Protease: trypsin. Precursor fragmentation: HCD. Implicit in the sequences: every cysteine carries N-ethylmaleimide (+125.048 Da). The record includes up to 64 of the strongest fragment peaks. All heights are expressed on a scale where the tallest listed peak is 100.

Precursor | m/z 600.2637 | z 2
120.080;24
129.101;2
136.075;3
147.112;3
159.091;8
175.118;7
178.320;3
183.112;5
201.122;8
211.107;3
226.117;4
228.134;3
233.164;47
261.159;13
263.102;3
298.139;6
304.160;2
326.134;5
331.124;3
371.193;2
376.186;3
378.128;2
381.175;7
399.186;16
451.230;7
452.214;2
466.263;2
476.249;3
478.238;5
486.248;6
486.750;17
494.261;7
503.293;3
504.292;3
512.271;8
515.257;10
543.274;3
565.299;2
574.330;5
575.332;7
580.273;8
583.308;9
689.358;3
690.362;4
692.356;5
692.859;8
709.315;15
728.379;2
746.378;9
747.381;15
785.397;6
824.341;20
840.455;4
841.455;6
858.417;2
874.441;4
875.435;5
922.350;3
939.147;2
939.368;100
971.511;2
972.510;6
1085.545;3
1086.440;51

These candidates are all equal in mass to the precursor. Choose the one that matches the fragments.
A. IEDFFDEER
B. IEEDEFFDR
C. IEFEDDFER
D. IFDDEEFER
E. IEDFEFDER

D
Matches among the b and y ions: 3 for A, 2 for B, 4 for C, 10 for D and 3 for E.

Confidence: 99%
Peak assignments: 175.118 y1, 304.160 y2, 451.230 y3, 580.273 y4, 709.315 y5, 824.341 y6, 939.368 y7, 1086.440 y8, 261.159 b2, 376.186 b3, 922.350 y7-NH3, 233.164 a2, 263.102 internal-FD, 378.128 internal-FDD, 120.080 immonium F